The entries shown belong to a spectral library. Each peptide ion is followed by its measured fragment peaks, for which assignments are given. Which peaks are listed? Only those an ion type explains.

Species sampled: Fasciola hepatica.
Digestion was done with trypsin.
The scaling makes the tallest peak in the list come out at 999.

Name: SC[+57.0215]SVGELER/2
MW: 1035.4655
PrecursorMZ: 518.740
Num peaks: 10
220.08 98 a2
248.07 419 b2
416.16 174 b4-H2O
417.25 171 y3
603.31 372 y5
702.39 346 y6
771.41 49 y7-H2O
772.38 49 y7-NH3
789.41 999 y7
949.43 74 y8
Match probability: 99%

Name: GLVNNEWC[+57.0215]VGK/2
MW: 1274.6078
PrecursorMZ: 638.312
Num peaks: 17
171.11 226 b2
204.14 538 y2
270.18 179 b3
303.21 359 y3
463.23 448 y4
503.71 224 y8^2
610.28 248 b6-NH3
649.33 314 y5
778.36 451 y6
796.35 179 b7-NH3
813.39 179 b7
892.40 652 y7
1006.45 681 y8
1055.48 179 b9-NH3
1072.50 314 b9
1105.50 685 y9
1275.63 999 p
Match probability: 99%